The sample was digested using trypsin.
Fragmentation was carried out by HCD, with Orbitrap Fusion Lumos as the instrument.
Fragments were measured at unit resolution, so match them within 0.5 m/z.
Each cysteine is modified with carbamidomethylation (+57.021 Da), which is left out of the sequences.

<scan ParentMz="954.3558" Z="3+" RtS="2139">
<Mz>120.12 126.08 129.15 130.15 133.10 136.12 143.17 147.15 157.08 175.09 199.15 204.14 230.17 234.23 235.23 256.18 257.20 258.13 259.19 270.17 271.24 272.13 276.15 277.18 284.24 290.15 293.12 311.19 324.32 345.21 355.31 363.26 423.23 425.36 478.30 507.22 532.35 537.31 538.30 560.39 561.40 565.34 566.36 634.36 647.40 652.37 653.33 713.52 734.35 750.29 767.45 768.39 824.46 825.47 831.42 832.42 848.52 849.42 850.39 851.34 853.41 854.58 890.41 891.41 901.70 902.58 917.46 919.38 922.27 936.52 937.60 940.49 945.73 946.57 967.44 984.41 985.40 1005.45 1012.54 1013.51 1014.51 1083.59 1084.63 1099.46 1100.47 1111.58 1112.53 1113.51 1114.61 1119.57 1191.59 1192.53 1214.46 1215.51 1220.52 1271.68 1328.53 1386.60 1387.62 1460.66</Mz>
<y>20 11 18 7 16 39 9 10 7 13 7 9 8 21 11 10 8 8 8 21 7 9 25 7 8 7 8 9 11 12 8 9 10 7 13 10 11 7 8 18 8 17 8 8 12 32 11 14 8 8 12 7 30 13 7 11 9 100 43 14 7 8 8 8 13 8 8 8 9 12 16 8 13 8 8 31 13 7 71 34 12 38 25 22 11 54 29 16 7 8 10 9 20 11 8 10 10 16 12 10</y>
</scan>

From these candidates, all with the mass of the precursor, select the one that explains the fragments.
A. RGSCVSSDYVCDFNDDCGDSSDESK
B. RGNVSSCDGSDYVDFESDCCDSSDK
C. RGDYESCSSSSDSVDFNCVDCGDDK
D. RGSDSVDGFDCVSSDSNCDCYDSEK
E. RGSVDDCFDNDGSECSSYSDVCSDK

It is A, RGSCVSSDYVCDFNDDCGDSSDESK. Matched b and y ions by option: 23 for A, 5 for B, 7 for C, 6 for D and 7 for E.

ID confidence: 99%
Explained peaks: 120.12 immonium F, 129.15 a1 or y1-H2O, 136.12 immonium Y, 147.15 y1, 234.23 y2, 284.24 b3-NH3, 324.32 b6 2+, 345.21 y3-H2O, 363.26 y3, 425.36 b8 2+, 478.30 y4, 532.35 a5, 560.39 b5, 561.40 b5 iso1, 565.34 y5, 566.36 y5 iso1, 634.36 y6-H2O, 647.40 b6, 652.37 y6, 653.33 y6 iso1, 734.35 b7, 767.45 y7 or b13 2+, 824.46 y8 or b14 2+, 831.42 b8-H2O, 832.42 b8-NH3, 849.42 b8, 850.39 b8 iso1, 967.44 y9-NH3, 984.41 y9, 985.40 y9 iso1, 1012.54 b9, 1013.51 b9 iso1, 1083.59 a10, 1099.46 y10, 1100.47 y10 iso1, 1111.58 b10, 1112.53 b10 iso1, 1214.46 y11, 1215.51 y11 iso1, 1271.68 b11, 1328.53 y12, 1386.60 b12, 1387.62 b12 iso1